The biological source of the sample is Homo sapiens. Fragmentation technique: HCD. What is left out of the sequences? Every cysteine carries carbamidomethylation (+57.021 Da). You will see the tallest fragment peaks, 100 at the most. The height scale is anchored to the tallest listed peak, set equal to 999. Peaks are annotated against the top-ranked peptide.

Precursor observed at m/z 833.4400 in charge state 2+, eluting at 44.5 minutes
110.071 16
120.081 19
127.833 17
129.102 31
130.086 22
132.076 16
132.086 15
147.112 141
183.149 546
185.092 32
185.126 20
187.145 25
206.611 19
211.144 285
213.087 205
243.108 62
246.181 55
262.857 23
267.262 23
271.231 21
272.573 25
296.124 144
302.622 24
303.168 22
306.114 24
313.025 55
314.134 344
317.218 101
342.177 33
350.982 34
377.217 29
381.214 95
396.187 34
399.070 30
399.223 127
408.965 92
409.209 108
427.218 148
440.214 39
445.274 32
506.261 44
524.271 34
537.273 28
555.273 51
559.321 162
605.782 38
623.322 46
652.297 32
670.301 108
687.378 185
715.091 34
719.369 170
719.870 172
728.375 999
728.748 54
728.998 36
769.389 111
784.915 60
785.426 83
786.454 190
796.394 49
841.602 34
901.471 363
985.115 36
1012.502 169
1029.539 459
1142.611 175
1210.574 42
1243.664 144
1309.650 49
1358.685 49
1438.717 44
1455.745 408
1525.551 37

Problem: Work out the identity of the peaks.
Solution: 147.112: y1+ +K, 246.181: y2+ +V, 317.218: y3+ +A, 445.274: y4+ +Q, 559.321: y5+ +N, 687.378: y6+ +Q, 786.454: y7+ +V, 901.471: y8+ +D, 1029.539: y9+ +Q, 1142.611: y10+ +I, 1243.664: y11+ +T, 1358.685: y12+ +D, 1455.745: y13+ +P, 728.375: y13++, 784.915: y14++ +L, 211.144: b2+ +PL, 524.271: b5+ +PDT, 129.102: y1-H2O+, 130.086: y1-NH3+, 1012.502: y9-NH3+, 1438.717: y13-NH3+, 719.369: y13-H2O++, 719.870: y13-NH3++, 506.261: b5-H2O+, 183.149: a2+, 185.092: int PD-CO, 213.087: int PD, 243.108: int QN, 296.124: int PDT-H2O, 314.134: int PDT, 342.177: int VQN, 427.218: int LPDT, 555.273: int PDTIQ, 670.301: int PDTIQD

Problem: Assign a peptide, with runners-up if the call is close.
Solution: PLPDTIQDVQNQAVK
Estimated confidence: 0.99

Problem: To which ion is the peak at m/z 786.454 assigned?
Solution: You are looking at y7+ at m/z 786.454, which corresponds to the last 7 residues (VQNQAVK), charge 1+.

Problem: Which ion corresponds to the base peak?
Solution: The signal at m/z 728.375 is annotated y13++: the last 13 residues (PDTIQDVQNQAVK), charge 2+.

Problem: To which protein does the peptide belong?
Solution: Solute carrier family 22 member 12 (SLC22A12, Q96S37), residues 522 to 536.